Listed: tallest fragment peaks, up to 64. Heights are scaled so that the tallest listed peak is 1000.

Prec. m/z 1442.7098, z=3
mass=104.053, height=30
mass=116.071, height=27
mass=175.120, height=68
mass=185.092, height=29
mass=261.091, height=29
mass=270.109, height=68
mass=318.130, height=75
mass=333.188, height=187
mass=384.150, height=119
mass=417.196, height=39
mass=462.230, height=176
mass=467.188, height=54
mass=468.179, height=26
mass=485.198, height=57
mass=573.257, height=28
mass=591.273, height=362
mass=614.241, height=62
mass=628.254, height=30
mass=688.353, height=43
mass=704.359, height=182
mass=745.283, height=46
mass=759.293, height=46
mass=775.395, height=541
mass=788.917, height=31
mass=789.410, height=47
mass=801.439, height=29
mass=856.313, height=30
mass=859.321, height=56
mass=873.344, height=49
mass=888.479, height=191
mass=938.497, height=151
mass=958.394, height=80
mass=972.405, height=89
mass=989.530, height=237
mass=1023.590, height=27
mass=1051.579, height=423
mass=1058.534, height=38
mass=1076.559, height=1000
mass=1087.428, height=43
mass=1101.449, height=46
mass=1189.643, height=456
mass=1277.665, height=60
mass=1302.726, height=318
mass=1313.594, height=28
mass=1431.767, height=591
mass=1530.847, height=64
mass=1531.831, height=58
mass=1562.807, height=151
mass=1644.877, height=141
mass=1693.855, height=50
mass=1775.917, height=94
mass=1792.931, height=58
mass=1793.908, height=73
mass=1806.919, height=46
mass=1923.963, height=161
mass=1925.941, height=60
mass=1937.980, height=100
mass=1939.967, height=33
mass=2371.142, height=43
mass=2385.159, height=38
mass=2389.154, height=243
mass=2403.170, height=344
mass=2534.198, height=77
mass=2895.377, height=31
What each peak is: 175.120 y1 +R, 333.188 y3 +GT, 462.230 y4 +E, 591.273 y5 +E, 704.359 y6 +I, 775.395 y7 +A, 888.479 y8 +I, 989.530 y9 +T, 1076.559 y10 +S, 1189.643 y11 +I, 1302.726 y12 +L, 1431.767 y13 +E, 1530.847 y14 +V, 1644.877 y15 +N, 1775.917 y16 +M, 2403.170 y22, 2534.198 y23 +M, 318.130 b3 +TTD, 417.196 b4 +V, 688.353 b7 +TGI, 801.439 b8 +I, 938.497 b9 +H, 1051.579 b10 +L, 1277.665 b12 +PE, 1562.807 b15 +GVE, 1693.855 b16 +M, 1792.931 b17 +V, 1923.963 b18 +M, 2895.377 b27, 573.257 y5-H2O, 1058.534 y10-H2O, 2385.159 y22-H2O, 185.092 b2-H2O, 1023.590 a10, 261.091 internal EM, 270.109 internal PGD, 384.150 internal PGDN, 485.198 internal PGDNT, 628.254 internal PGDNTE[Methyl], 104.053 immonium M, 1531.831 y14 M+1, 1793.908 b17 M+1
Top hit: TTDVTGIIHLPEGVEMVMPGDNTE[Methyl]MNVELISTIAIEEGTR (55%); alternatively TTDVTGIIHLPEGVEMVMPGD[Methyl]NTEMNVELISTIAIEEGTR (25%)
The peaks do not settle the modification site.
Precursor neutral mass: 4325.108 Da

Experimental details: This sample is of Bacillus subtilis subsp. subtilis str. 168 origin. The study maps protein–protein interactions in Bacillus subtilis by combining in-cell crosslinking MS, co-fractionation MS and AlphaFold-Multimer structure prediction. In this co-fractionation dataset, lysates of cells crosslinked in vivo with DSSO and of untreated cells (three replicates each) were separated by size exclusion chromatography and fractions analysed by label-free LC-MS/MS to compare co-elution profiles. Sample conditions: strain: 168. Protein digestion was performed with trypsin. Measurements were performed with Q Exactive as the instrument.